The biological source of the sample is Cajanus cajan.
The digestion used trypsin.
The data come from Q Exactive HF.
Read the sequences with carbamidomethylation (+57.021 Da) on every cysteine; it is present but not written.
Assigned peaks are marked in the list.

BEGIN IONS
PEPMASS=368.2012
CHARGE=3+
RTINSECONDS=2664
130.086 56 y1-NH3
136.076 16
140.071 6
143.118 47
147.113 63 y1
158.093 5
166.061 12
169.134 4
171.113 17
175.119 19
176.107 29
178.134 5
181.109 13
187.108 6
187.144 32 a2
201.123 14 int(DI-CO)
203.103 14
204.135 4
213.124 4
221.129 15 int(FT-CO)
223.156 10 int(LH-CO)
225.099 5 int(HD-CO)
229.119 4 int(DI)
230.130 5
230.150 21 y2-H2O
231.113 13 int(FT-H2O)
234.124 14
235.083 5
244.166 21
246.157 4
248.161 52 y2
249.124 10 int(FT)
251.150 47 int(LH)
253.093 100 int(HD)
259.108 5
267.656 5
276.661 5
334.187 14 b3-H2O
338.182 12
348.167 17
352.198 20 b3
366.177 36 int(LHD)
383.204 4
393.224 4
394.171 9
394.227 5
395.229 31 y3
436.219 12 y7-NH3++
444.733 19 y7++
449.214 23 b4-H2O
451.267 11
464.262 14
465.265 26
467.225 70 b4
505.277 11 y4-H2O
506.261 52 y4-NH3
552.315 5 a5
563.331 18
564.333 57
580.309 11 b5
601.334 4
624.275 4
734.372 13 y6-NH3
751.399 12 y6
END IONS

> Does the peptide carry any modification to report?
No reportable modification.

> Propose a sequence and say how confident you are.
TLHDIQFTK
Confidence in the match: almost certain

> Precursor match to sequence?
Error -0.1 ppm vs. calculated m/z 368.2012.